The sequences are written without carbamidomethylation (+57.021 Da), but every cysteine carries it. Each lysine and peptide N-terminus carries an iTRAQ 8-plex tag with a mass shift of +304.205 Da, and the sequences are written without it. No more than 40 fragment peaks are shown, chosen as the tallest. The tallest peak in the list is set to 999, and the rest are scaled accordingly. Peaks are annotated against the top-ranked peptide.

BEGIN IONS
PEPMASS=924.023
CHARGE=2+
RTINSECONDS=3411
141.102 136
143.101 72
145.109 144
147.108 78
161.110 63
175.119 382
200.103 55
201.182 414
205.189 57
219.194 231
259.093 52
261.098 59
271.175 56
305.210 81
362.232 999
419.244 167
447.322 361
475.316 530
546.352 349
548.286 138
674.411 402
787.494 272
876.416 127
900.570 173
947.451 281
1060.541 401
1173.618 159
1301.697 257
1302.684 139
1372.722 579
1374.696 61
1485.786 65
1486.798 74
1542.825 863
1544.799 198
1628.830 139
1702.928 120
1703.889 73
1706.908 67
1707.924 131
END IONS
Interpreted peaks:
- 175.119: y1
- 200.103: internal-AQ
- 259.093: internal-EE
- 271.175: y2-NH3
- 305.210: cleaved tag
- 362.232: b1
- 419.244: y3
- 447.322: a2
- 475.316: b2
- 546.352: b3
- 548.286: y4
- 674.411: b4
- 787.494: b5
- 876.416: y7
- 900.570: b6
- 947.451: y8
- 1060.541: y9
- 1173.618: y10
- 1301.697: y11
- 1372.722: y12
- 1485.786: y13
- 1486.798: y13 iso1
- 1542.825: b12-NH3
Shortlist:
1. GIAQIIAAQEEMLR: 99%
Modified residues: only the fixed ones
Calculated monoisotopic mass: 1846.0289 Da
Intensity explained: 76%
Measured neutral mass: 1846.031 Da

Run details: Digest: trypsin. The data come from Q Exactive.